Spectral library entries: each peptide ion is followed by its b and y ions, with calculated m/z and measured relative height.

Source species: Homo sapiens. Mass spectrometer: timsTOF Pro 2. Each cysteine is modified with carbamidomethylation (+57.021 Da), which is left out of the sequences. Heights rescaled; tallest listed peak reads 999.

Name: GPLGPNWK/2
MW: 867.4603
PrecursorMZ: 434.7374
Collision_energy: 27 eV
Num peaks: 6
325.187 168 b4
333.192 378 y2
447.235 177 y3
544.288 455 y4
601.309 999 y5
714.393 387 y6

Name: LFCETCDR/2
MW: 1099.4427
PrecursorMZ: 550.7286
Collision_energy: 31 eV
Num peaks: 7
290.146 424 y2
421.190 379 b3
550.233 771 b4
551.224 301 y4
680.267 639 y5
840.297 999 y6
987.366 794 y7

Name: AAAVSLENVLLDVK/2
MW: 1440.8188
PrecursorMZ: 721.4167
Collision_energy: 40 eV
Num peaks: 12
246.181 799 y2
400.219 502 b5
474.292 462 y4
587.376 788 y5
642.346 588 b7
800.488 999 y7
855.457 371 b9
929.530 839 y8
968.541 325 b10
1042.614 337 y9
1129.646 697 y10
1299.752 331 y12

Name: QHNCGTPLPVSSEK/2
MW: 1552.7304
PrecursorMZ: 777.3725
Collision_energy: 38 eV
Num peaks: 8
380.168 999 b3
450.219 643 y4
646.341 630 y6
856.477 753 y8
908.404 876 b8
1104.526 424 b10
1174.577 424 y11
1288.620 616 y12

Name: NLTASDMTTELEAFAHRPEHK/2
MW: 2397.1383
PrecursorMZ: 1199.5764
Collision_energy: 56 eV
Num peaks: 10
329.182 920 b3
487.251 764 b5
510.267 715 y4
602.278 783 b6
803.427 88 y6
874.464 578 y7
1021.533 490 y8
1064.456 940 b10
1221.612 999 y10
1306.583 607 b12

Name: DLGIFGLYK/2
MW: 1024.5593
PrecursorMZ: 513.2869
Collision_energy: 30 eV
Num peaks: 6
310.176 377 y2
423.260 975 y3
480.282 696 y4
627.350 999 y5
740.434 508 y6
797.456 941 y7